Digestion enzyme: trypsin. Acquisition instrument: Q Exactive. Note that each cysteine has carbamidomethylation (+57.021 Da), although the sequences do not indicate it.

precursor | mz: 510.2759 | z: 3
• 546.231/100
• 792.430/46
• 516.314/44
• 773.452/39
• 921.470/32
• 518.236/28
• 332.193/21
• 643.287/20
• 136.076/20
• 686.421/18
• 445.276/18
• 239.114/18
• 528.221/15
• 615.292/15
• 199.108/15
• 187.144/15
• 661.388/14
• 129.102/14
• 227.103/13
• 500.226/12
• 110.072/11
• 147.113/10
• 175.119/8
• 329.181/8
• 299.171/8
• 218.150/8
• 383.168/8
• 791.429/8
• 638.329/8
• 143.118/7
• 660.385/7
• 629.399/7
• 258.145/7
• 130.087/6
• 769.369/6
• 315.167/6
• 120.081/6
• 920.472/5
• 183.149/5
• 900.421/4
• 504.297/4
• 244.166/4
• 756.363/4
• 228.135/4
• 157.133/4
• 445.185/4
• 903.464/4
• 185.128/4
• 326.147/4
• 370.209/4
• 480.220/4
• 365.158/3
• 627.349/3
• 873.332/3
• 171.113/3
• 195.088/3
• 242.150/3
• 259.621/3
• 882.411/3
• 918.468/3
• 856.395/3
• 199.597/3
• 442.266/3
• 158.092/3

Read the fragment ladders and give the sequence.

The precursor, m/z 510.2759 with charge state 3+, has neutral mass 1527.806 Da.

Take water plus a proton (19.018) as the start and read the y series from the C-terminus:
y1 147.113: +128.095 = K
y2 218.150: +71.037 = A
y3 332.193: +114.043 = N
y4 445.276: +113.083 = L/I
y5 516.314: +71.038 = A
y6 629.399: +113.085 = L/I
y7 686.421: +57.022 = G
y8 773.452: +87.031 = S
Last y ion to whole peptide (MH+): 755.36 = an unassigned stretch

b-ion ladder, read starting at the N-terminus, from a single proton (1.007):
b2 239.114: +238.107 = a gap that could be H + T
b3 326.147: +87.033 = S
b4 383.168: +57.021 = G
b5 546.231: +163.063 = Y
b6 643.287: +97.056 = P
b7 756.363: +113.076 = L/I
b9 900.421: +144.058 = a gap that could be G + S

What the steps support is {238.107}SGYPLSGLALNAK; they leave the rest open. Mass does not tell L from I, so L stands for either.

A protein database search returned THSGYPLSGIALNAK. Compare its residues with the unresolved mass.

TH weighs 238.107, for the gap of 238.107.
Its calculated mass is 1527.805 Da, and the precursor gives 1527.806.

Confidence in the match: confident
Identified fragments: 110.072 [immonium H], 129.102 [y1-H2O], 130.087 [y1-NH3], 136.076 [immonium Y], 143.118 [internal GI-CO], 147.113 [y1], 157.133 [internal IA-CO], 171.113 [internal GI], 185.128 [internal IA], 218.150 [y2], 228.135 [internal LN], 239.114 [b2], 242.150 [internal GIA], 258.145 [internal LSG], 299.171 [internal ALN], 315.167 [y3-NH3], 326.147 [b3], 329.181 [internal SGIA], 332.193 [y3], 365.158 [b4-H2O], 370.209 [internal ALNA], 383.168 [b4], 445.185 [internal HSGY], 445.276 [y4], 516.314 [y5], 518.236 [a5], 528.221 [b5-H2O], 546.231 [b5], 615.292 [a6], 629.399 [y6], 643.287 [b6], 686.421 [y7], 756.363 [b7], 773.452 [y8], 882.411 [b9-H2O], 900.421 [b9]